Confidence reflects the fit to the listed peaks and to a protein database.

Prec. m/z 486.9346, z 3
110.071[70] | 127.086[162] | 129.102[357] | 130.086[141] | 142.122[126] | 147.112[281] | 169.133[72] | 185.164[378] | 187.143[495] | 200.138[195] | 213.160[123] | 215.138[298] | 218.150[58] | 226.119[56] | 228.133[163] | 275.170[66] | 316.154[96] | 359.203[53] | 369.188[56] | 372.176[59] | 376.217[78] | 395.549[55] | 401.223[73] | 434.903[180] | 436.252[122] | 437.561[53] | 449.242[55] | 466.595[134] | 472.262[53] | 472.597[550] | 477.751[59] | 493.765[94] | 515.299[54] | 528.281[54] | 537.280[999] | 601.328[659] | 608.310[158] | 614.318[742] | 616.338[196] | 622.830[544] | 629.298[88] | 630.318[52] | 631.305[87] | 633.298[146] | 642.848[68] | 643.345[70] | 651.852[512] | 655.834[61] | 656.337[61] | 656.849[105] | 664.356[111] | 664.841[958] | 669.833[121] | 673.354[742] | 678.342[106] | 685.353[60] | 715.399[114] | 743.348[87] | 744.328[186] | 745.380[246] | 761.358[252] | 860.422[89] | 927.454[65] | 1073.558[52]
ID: LTK[+43.0058]SDRPELTGAK, 90%
Modified residues: carbamylation on K3 | Chemical formula: C61H107N19O22 | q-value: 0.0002 | From protein: Electron transfer flavoprotein subunit alpha, mitochondrial (ETFA, P13804) | Organism: Homo sapiens
Matched peaks: 147.112 -> y1 +K | 218.150 -> y2 +A | 275.170 -> y3 +G | 376.217 -> y4 +T | 715.399 -> y7 +PEL | 436.252 -> y8(2+) +R | 493.765 -> y9(2+) +D | 1073.558 -> y10 +S | 537.280 -> y10(2+) | 622.830 -> y11(2+) +K[+43.0058] | 673.354 -> y12(2+) +T | 449.242 -> y12(3+) | 215.138 -> b2 +LT | 656.849 -> b12(2+) | 129.102 -> y1-H2O | 130.086 -> y1-NH3 | 200.138 -> y2-H2O | 528.281 -> y10-H2O(2+) | 614.318 -> y11-NH3(2+) | 664.356 -> y12-H2O(2+) | 664.841 -> y12-NH3(2+) | 228.133 -> b4-H2O(2+) | 187.143 -> a2 | 369.188 -> int. DRP

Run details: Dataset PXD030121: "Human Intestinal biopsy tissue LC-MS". The origin of the sample is Homo sapiens. Conditions of this sample: material: colon biopsy tissue; clinical group: severe ulcerative colitis; treatment: none (no infliximab history). Proteins were digested with trypsin. Which instrument and fragmentation? Orbitrap Exploris 480 and HCD.